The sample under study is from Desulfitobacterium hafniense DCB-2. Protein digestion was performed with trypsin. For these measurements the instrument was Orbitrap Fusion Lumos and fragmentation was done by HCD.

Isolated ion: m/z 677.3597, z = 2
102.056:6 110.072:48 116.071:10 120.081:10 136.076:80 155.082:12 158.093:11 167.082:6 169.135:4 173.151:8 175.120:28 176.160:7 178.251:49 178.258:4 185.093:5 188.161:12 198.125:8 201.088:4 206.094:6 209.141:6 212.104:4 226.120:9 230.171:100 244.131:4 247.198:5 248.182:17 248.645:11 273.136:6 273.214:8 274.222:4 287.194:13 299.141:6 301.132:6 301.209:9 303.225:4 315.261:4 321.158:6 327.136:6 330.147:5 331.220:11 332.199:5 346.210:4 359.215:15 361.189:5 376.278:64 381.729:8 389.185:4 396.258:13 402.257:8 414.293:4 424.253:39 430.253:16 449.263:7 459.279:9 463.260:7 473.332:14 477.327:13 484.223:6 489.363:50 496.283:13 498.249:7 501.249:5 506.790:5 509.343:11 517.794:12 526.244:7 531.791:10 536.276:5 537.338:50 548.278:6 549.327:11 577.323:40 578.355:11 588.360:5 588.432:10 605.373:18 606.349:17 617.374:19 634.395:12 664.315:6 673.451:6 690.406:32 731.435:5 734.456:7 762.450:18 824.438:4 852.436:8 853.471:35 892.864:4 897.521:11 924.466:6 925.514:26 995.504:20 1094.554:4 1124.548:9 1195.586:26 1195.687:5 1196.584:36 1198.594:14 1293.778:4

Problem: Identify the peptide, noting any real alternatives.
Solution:
  [+229.1629]-EAFIYYYR (prob. 99%)

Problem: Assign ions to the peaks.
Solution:
| m/z | ion |
|---|---|
| 102.056 | imm E |
| 120.081 | imm F |
| 136.076 | imm Y |
| 158.093 | y1-NH3 |
| 175.120 | y1 |
| 230.171 | whole tag |
| 321.158 | y2-NH3 |
| 331.220 | a1 |
| 332.199 | int(AFI) |
| 359.215 | b1 |
| 402.257 | a2 |
| 430.253 | b2 |
| 484.223 | y3-NH3 |
| 501.249 | y3 |
| 549.327 | a3 |
| 577.323 | b3 |
| 664.315 | y4 |
| 690.406 | b4 |
| 853.471 | b5 |
| 924.466 | y6 |
| 995.504 | y7 |

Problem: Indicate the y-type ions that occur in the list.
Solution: y1, y3, y4, y6 and y7.

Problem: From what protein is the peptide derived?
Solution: Putative GTP-binding protein (Dhaf_4738, B8FYY1), residues 329 to 336.